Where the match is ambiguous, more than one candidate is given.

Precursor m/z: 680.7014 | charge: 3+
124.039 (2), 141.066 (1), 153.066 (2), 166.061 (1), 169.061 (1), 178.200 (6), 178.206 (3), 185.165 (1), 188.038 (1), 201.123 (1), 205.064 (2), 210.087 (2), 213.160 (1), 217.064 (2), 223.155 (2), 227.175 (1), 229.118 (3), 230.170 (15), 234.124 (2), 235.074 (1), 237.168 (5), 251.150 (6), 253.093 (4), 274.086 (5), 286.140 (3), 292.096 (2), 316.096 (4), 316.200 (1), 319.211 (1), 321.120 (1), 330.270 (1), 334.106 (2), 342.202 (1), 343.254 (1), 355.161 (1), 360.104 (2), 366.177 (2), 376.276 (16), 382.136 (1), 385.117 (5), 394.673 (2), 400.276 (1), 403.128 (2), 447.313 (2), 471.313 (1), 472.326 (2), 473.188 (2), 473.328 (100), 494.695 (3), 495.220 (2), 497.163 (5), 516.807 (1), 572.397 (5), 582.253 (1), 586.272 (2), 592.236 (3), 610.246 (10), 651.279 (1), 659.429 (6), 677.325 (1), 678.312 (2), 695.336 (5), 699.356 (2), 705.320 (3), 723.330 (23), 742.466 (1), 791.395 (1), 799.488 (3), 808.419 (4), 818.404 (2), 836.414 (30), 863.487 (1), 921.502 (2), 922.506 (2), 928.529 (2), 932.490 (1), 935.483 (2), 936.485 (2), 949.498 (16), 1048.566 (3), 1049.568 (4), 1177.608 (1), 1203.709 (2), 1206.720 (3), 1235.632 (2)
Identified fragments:
376.276 → y1
473.328 → y2
237.168 → y2²⁺
572.397 → y3
659.429 → y4
863.487 → y6
251.150 → b2
366.177 → b3
495.220 → b4
610.246 → b5
723.330 → b6
836.414 → b7
949.498 → b8
1048.566 → b9
1177.608 → b10
742.466 → y5-CH4SO
799.488 → y6-CH4SO
928.529 → y7-CH4SO
592.236 → b5-H2O
705.320 → b6-H2O
818.404 → b7-H2O
223.155 → a2
582.253 → a5
695.336 → a6
808.419 → a7
921.502 → a8
185.165 → internal LV-CO
201.123 → internal DL-CO
205.064 → internal GM[Oxidation]
213.160 → internal LV
217.064 → internal M[Oxidation]S-H2O
227.175 → internal LL
229.118 → internal DL
235.074 → internal M[Oxidation]S
253.093 → internal HD
274.086 → internal GM[Oxidation]S-H2O
286.140 → internal VEG
292.096 → internal GM[Oxidation]S
316.096 → internal EGM[Oxidation]-H2O
334.106 → internal EGM[Oxidation]
342.202 → internal DLL
360.104 → internal DED
382.136 → internal HDE
473.188 → internal DEDL
497.163 → internal HDED
230.170 → tag ion
922.506 → a8 iso1
1049.568 → b9 iso1
Assignment: LHDEDLLLVEGM[Oxidation]SVPK[TMT6plex]
Assignment confidence: confident
Mods: oxidation on M12 and a TMT 6/10/11-plex tag on K16
Intensity explained: 82%
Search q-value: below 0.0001

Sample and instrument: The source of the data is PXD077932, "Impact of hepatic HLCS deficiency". The sample material stems from Mus musculus. Sample details: run type: fraction series; material: liver; genotype: Hlcs floxed; time: 24 h fasted; tmt mix: eGFP-injected control and iCre-injected Hlcs liver knockout; fraction: 24. Proteins were digested with trypsin. Data were collected with HCD fragmentation on Orbitrap Fusion Lumos.